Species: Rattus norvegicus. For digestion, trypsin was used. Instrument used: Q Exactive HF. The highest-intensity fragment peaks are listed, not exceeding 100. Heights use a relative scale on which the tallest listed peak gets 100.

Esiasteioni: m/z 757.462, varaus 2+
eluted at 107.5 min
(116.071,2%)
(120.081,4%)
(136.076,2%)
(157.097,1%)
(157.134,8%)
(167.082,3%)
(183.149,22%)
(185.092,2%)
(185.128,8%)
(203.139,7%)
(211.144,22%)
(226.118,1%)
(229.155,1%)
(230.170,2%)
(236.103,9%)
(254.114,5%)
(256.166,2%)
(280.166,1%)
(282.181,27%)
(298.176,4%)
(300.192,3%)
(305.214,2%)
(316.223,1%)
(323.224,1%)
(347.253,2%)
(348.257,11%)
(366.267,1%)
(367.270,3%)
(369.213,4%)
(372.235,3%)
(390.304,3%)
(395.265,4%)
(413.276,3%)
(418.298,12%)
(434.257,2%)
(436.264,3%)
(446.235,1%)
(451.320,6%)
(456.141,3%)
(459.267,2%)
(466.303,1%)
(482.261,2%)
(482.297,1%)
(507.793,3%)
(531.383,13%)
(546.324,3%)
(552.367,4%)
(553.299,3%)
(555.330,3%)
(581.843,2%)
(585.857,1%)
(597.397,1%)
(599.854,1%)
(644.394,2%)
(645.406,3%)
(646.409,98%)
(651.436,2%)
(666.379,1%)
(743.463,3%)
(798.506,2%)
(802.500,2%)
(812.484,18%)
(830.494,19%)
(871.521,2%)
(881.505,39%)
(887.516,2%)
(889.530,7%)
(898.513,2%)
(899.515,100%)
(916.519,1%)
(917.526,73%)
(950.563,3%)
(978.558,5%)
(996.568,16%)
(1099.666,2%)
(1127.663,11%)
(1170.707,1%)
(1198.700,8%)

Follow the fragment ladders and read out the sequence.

Neutral precursor mass: 1512.909 Da, from m/z 757.462 at charge 2+.

y ladder, starting at 19.018 for water plus a proton, read from the C-terminus:
y2 203.139: +184.121 = a gap, perhaps A + L/I
y3 316.223: +113.084 = L/I
y ion 597.397: +281.174 = an unresolved gap
Intact peptide (MH+) less the final y ion: 916.52 = an unresolved gap

We read the b series from the N-terminus, starting from a proton (1.007):
b1 418.298: +417.291 = L/I with the terminal +304.21
b2 531.383: +113.085 = L/I
b3 646.409: +115.026 = D
b4 743.463: +97.054 = P
b5 830.494: +87.031 = S
b6 917.526: +87.032 = S
b8 1127.663: +210.137 = a gap, perhaps L/I + P
b9 1198.700: +71.037 = A
Taking water and the last b ion from MH+ leaves 297.21 = an unresolved gap

These singly charged ions give only part of the sequence: [TMTpro]-LLDPSS(210.137 Da)AL(184.121 Da). Any L could be I.

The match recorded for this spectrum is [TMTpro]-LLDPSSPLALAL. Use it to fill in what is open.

PL weighs 210.137, for the gap of 210.137.
AL weighs 184.121, for the gap of 184.121.
Its calculated mass is 1512.909 Da, and the precursor gives 1512.909.

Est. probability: 99%
Fragment assignments:
ion	m/z
int PS-CO	157.097
int PS-H2O	167.082
int PL-CO	183.149
int PS	185.092
y2-H2O	185.128
y2	203.139
int PL	211.144
int ALA	256.166
int SPL-H2O	280.166
int PLA	282.181
int SPL	298.176
intact tag	305.214
y3	316.223
int SPLA	369.213
a1	390.304
int PLAL	395.265
b1	418.298
int PLALA	466.303
int PSSPL	482.261
b2	531.383
int PSSPLA	553.299
y6	597.397
b3	646.409
b4	743.463
a5	802.500
b5-H2O	812.484
b5	830.494
a6	889.530
b6-H2O	899.515
b6	917.526
b7-H2O	996.568
a8	1099.666
b8	1127.663
a9	1170.707
b9	1198.700